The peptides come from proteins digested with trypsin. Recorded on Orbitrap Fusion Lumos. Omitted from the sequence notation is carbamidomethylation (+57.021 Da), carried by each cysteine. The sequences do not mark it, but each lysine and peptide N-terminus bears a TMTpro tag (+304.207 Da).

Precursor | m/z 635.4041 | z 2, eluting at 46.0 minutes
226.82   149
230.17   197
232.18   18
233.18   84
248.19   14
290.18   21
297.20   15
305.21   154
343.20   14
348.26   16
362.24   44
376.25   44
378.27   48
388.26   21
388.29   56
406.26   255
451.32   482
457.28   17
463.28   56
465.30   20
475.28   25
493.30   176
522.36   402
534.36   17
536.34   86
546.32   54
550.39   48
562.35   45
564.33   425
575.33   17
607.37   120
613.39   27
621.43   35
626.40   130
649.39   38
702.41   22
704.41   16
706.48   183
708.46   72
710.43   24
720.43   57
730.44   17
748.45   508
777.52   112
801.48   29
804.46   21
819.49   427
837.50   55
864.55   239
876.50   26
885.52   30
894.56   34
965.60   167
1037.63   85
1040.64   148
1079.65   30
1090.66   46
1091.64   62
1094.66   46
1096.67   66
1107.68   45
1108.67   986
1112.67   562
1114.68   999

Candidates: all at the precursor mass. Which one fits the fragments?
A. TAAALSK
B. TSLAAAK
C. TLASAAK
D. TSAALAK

D: TSAALAK. How many b and y ions match? 4 for A, 8 for B, 6 for C and 10 for D.

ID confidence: highly likely
Fragment assignments:
- tag ion, 305.21
- int(SAAL), 343.20
- a1, 378.27
- b1, 406.26
- y1, 451.32
- a2, 465.30
- b2-H2O, 475.28
- b2, 493.30
- y2, 522.36
- a3, 536.34
- b3-H2O, 546.32
- b3, 564.33
- prec-H2O++, 626.40
- y4, 706.48
- b5-H2O, 730.44
- b5, 748.45
- y5, 777.52
- b6-H2O, 801.48
- b6, 819.49
- y6, 864.55